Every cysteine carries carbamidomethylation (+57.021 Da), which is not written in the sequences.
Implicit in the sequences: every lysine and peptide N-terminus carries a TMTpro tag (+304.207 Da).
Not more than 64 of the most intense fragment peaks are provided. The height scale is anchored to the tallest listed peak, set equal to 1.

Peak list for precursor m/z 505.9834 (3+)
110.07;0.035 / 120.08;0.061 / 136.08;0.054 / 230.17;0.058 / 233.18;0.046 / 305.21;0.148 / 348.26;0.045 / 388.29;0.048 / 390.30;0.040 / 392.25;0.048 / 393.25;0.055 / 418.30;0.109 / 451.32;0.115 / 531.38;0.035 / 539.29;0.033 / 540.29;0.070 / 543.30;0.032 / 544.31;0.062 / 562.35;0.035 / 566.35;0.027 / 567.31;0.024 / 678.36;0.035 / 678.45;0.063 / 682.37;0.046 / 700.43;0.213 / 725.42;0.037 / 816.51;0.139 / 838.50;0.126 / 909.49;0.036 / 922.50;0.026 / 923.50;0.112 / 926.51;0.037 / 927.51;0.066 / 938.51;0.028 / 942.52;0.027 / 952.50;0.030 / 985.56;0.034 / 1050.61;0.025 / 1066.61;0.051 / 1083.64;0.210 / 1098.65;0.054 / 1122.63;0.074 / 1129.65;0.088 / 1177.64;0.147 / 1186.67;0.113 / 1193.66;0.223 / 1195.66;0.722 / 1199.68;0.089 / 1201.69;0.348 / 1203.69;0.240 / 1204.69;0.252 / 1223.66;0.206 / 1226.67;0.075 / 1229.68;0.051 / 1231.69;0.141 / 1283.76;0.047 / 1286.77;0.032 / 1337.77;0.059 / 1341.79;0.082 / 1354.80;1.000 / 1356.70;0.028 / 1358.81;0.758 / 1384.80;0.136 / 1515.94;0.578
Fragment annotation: 451.32 -> y1; 678.45 -> y3; 985.56 -> y6; 1098.65 -> y7; 418.30 -> b1; 531.38 -> b2; 838.50 -> b5; 390.30 -> a1; 1515.94 -> p; 305.21 -> whole tag
What it could be:
1. IIGIDINK plus a sodium ion in place of a proton (+21.982 Da), site not determined	0.35
2. none of these	0.65
Measured neutral mass: 1514.928 Da

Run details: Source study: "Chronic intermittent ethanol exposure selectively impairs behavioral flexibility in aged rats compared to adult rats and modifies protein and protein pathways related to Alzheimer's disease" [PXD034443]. Sample: Rattus norvegicus. Experimental condition: material: hippocampus; time: aged (70 weeks old at start); tmt mix: ethanol gavage and water gavage rats; fraction: 15. Digestion enzyme: trypsin. Instrument for these spectra: Q Exactive HF.